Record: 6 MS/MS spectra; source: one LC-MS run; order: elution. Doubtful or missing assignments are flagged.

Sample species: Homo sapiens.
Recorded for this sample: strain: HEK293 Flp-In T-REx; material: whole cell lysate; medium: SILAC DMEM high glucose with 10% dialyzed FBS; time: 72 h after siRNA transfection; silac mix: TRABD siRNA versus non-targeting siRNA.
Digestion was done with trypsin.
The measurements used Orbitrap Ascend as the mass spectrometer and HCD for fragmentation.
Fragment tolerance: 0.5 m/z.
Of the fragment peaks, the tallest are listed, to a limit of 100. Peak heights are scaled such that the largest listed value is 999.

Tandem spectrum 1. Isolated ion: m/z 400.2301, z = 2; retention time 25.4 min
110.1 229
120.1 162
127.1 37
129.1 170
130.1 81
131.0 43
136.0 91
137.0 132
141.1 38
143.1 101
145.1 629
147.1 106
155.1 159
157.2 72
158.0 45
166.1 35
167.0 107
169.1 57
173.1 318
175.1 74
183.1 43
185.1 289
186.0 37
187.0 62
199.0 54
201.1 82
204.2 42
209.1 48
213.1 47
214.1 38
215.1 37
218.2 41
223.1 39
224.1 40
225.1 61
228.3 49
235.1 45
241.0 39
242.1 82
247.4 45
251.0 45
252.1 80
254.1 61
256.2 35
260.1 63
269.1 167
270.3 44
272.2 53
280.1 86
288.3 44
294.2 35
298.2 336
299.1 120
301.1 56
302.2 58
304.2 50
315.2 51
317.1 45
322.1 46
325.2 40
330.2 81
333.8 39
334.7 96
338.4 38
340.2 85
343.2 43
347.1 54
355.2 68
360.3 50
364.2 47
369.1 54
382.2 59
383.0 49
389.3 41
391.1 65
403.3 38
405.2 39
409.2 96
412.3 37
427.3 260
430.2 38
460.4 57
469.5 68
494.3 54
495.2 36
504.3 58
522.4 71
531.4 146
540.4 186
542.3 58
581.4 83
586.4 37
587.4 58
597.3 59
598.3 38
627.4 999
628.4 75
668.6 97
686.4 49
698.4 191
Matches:
1) TASIELR[Label:13C(6)15N(4)]	99%
Precursor error: -2.3 ppm | Bond coverage: 6 of 6
Assigned peaks: 145.1 is a2 | 155.1 is b2-H2O | 173.1 is b2 | 185.1 is y1 | 242.1 is b3-H2O | 260.1 is b3 | 280.1 is y2-H2O | 298.2 is y2 | 355.2 is b4-H2O | 427.3 is y3 | 540.4 is y4 | 627.4 is y5 | 628.4 is y5 13C | 698.4 is y6

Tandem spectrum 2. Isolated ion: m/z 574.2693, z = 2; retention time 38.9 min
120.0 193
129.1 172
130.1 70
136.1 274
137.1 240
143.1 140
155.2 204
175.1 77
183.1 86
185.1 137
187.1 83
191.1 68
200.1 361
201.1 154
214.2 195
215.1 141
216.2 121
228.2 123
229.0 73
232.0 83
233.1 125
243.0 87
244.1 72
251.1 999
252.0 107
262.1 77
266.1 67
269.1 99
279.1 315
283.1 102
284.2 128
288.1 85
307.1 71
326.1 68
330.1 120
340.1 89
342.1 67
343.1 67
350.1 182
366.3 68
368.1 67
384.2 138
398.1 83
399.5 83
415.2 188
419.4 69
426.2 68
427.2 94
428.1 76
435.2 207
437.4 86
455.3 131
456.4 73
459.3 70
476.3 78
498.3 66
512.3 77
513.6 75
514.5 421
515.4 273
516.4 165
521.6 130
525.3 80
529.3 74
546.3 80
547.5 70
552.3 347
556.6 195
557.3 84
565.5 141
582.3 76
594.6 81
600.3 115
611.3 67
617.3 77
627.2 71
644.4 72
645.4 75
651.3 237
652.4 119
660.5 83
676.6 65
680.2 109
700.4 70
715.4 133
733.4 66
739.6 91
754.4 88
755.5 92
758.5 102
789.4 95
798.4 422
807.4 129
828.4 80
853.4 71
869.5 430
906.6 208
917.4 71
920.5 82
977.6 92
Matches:
1) DYAFVHMEK[Label:13C(6)15N(2)]	99%
Precursor error: -1.6 ppm | Bond coverage: 7 of 8 | Protein match: RNA-binding protein 14 (RBM14, Q96PK6) | Location: 113-121 | Taxon: Homo sapiens
Assigned peaks: 120.0 is immonium F | 136.1 is immonium Y | 155.2 is y1 | 251.1 is a2 | 266.1 is y2-H2O | 279.1 is b2 | 284.2 is y2 | 350.1 is b3 | 415.2 is y3 | 552.3 is y4 | 565.5 is parent-H2O++ | 651.3 is y5 | 652.4 is y5 13C | 715.4 is b6-H2O | 733.4 is b6 | 798.4 is y6 | 869.5 is y7

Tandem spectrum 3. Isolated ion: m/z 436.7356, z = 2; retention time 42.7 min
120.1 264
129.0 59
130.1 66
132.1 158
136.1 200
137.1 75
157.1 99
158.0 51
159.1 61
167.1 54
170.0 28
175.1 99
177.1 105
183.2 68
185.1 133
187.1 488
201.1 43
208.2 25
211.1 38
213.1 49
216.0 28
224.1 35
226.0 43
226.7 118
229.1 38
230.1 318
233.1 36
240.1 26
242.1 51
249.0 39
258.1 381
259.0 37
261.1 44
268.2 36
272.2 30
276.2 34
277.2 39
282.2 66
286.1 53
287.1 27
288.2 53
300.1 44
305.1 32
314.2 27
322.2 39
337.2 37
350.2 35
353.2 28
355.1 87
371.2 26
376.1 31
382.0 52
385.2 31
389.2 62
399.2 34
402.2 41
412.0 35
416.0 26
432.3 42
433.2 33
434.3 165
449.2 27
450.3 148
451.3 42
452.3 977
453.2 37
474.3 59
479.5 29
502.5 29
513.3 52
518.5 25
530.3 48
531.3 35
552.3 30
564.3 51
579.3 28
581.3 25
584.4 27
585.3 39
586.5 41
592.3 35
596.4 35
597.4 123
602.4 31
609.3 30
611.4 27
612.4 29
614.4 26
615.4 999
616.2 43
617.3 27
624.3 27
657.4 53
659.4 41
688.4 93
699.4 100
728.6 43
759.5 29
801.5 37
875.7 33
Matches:
1) AWYPLGR[Label:13C(6)15N(4)]	99%
Precursor error: -1.5 ppm | Bond coverage: 6 of 6
Assigned peaks: 136.1 is immonium Y | 159.1 is immonium W | 167.1 is y1-H2O | 185.1 is y1 | 224.1 is y2-H2O | 226.7 is y4++ | 230.1 is a2 | 240.1 is b2-H2O | 242.1 is y2 | 258.1 is b2 | 337.2 is y3-H2O | 355.1 is y3 | 434.3 is y4-H2O | 452.3 is y4 | 453.2 is y4 13C | 615.4 is y5 | 616.2 is y5 13C | 688.4 is b6 | 801.5 is y6

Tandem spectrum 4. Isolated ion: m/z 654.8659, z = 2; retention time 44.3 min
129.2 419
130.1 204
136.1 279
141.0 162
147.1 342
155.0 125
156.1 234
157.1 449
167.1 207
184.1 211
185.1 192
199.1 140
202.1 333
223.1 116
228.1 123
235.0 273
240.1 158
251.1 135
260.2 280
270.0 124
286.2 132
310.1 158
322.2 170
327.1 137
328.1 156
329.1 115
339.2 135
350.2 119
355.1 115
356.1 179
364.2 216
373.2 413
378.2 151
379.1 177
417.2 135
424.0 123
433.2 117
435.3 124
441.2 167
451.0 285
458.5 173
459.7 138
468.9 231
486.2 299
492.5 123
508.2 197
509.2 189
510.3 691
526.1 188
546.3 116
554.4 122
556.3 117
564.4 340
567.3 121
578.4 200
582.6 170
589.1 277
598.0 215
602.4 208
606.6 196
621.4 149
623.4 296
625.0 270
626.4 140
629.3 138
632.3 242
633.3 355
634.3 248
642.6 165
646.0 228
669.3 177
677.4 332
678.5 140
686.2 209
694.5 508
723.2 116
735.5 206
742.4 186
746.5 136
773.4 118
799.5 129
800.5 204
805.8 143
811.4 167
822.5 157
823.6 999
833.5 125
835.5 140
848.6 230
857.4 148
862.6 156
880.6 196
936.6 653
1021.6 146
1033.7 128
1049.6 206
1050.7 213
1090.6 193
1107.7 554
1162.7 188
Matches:
1) [Carbamidomethyl]-GSGNLEAIHIIK	70%
2) other	30%
Assigned peaks: 129.2 is y1-H2O | 147.1 is y1 | 184.1 is b2-H2O | 202.1 is b2 | 260.2 is y2 | 355.1 is b4-H2O | 356.1 is b4-NH3 | 373.2 is b4 | 468.9 is y8++ or b9++ | 486.2 is b5 | 510.3 is y4 | 554.4 is y10++ | 598.0 is y11++ | 623.4 is y5 | 646.0 is parent-H2O++ | 669.3 is b7-NH3 | 694.5 is y6 | 823.6 is y7 | 936.6 is y8 | 1049.6 is b10 | 1050.7 is y9 | 1090.6 is y10-NH3 | 1107.7 is y10 | 1162.7 is b11

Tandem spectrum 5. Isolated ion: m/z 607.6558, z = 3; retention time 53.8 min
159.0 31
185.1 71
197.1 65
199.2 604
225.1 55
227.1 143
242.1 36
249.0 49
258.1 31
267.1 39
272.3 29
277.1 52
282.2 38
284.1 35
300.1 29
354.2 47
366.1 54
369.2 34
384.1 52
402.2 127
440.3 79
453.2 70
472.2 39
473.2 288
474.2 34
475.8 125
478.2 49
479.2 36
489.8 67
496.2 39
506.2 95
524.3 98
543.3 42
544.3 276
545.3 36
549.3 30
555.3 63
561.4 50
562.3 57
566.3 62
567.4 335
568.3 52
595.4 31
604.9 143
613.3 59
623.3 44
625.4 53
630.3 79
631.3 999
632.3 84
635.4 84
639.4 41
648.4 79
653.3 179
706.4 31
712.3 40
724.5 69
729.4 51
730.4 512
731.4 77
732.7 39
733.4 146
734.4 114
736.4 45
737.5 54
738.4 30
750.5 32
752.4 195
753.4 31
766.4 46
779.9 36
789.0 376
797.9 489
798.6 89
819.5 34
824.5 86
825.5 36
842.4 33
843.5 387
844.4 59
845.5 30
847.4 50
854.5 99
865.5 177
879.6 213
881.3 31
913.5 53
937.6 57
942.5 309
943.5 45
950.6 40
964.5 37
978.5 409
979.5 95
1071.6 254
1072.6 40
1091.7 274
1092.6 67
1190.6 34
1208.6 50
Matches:
1) LIEGLSHEVIVSAAC[Carbamidomethyl]GR[Label:13C(6)15N(4)]	99%
Precursor error: -1.9 ppm | Bond coverage: 15 of 16 | Protein match: Protein RCC2 (RCC2, Q9P258) | Location: 195-211 | Taxon: Homo sapiens
Assigned peaks: 185.1 is y1 | 199.2 is a2 | 227.1 is b2 | 242.1 is y2 | 402.2 is y3 | 440.3 is b8++ | 473.2 is y4 | 474.2 is y4 13C | 489.8 is b9++ | 544.3 is y5 | 545.3 is y5 13C | 604.9 is y11++ | 631.3 is y6 | 632.3 is y6 13C | 648.4 is y12++ | 712.3 is y7-H2O | 730.4 is y7 | 731.4 is y7 13C | 733.4 is y14++ | 750.5 is b7 | 789.0 is y15-H2O++ | 797.9 is y15++ | 843.5 is y8 | 844.4 is y8 13C | 854.5 is y16++ | 879.6 is b8 | 942.5 is y9 | 943.5 is y9 13C | 978.5 is b9 | 979.5 is b9 13C | 1071.6 is y10 | 1072.6 is y10 13C | 1091.7 is b10 | 1092.6 is b10 13C | 1208.6 is y11

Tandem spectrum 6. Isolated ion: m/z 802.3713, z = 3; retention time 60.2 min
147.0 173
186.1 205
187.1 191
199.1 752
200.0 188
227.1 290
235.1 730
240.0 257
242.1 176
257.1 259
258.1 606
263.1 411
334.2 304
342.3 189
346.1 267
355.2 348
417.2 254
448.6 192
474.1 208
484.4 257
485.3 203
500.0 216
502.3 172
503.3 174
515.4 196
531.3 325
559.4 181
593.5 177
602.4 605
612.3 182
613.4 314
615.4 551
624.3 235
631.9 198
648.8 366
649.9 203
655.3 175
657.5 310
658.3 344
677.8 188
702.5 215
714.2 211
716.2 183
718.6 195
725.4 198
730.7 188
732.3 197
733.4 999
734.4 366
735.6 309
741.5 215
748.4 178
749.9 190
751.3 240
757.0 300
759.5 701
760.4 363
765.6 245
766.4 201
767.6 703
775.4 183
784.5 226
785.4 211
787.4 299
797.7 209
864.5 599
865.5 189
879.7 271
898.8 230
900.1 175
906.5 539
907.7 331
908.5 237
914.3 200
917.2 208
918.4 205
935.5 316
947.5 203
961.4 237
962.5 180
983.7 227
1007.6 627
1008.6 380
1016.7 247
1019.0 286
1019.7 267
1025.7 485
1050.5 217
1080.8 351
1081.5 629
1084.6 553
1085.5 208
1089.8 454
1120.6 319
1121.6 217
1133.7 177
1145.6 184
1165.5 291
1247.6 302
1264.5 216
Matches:
1) ILQEYVEHQ[Deamidated]VDDAMMANAAQK	80%
2) ILQ[Deamidated]EYVEHQVDDAMMANAAQK	5%
3) other	15%
Protein match: Asparagine synthetase [glutamine-hydrolyzing] (ASNS, P08243) | Location: 484-504 | Taxon: Homo sapiens
Assigned peaks (best match): 147.0 is y1 | 199.1 is a2 | 227.1 is b2 | 346.1 is y3 | 355.2 is b3 | 417.2 is y4 | 484.4 is b4 | 531.3 is y5 | 602.4 is y6 | 733.4 is y7 | 734.4 is y7 13C | 864.5 is y8 | 865.5 is y8 13C | 935.5 is y9 | 961.4 is y17++ | 1050.5 is y10 | 1089.8 is y19++ | 1165.5 is y11 | 1264.5 is y12